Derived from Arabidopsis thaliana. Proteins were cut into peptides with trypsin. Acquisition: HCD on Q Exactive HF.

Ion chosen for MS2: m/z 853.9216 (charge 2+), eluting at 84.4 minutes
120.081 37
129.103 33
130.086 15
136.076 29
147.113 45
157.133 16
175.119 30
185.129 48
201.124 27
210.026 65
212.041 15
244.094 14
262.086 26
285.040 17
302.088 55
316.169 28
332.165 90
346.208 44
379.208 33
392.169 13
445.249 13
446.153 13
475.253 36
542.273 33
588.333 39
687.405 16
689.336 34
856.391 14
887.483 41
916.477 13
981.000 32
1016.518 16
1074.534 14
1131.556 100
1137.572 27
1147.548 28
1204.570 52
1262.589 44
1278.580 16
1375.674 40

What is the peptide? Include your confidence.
{"LAM(+15.99)LMDEAEVLEAQK": "99%"}

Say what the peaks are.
[(147.113, "y1"), (346.208, "y3"), (475.253, "y4"), (588.333, "y5"), (687.405, "y6"), (887.483, "y8"), (1016.518, "y9"), (1131.556, "y10"), (1262.589, "y11"), (1375.674, "y12"), (185.129, "b2"), (332.165, "b3"), (445.249, "b4"), (129.103, "y1-H2O"), (130.086, "y1-NH3"), (157.133, "a2"), (392.169, "internal M(+15.99)LM")]
Another precursor seems to contribute: M(+15.99)NNQGEDTLFYGFR (2+, m/z 854.37): y1 175.119, b2 262.086, y3 379.208, y4 542.273, y9 1147.548, y10 1204.570